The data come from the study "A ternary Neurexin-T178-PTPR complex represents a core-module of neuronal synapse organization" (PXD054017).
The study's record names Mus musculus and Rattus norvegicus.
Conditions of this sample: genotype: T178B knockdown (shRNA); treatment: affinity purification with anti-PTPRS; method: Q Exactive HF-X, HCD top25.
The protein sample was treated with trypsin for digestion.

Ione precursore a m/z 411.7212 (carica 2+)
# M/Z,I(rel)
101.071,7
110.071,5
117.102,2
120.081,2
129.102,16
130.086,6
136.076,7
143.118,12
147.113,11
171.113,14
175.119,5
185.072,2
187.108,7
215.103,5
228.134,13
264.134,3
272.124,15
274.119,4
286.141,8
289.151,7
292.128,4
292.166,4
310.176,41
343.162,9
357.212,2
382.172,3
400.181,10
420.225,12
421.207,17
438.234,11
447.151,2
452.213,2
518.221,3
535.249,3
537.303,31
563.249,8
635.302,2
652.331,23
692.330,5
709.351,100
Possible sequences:
* LGDVQYK (confident, 99%)
Mods: none; Formula: C37H59N9O12; Calculated mass: 821.4283 Da; Precursor mass error: -0.6 ppm; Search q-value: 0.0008; Precursor neutral mass: 821.428 Da; Residues the ladder does not order: none
Fragment annotation: 147.113 (y1+) | 310.176 (y2+) | 438.234 (y3+) | 537.303 (y4+) | 652.331 (y5+) | 709.351 (y6+) | 171.113 (b2+) | 286.141 (b3+) | 129.102 (y1-H2O+) | 130.086 (y1-NH3+) | 292.166 (y2-H2O+) | 420.225 (y3-H2O+) | 421.207 (y3-NH3+) | 635.302 (y5-NH3+) | 692.330 (y6-NH3+) | 143.118 (a2+) | 187.108 (int. DV-CO) | 215.103 (int. DV) | 228.134 (int. VQ) | 264.134 (int. QY-CO) | 272.124 (int. GDV) | 292.128 (int. QY) | 343.162 (int. DVQ) | 400.181 (int. GDVQ) | 101.071 (Imm-Q) | 136.076 (Imm-Y)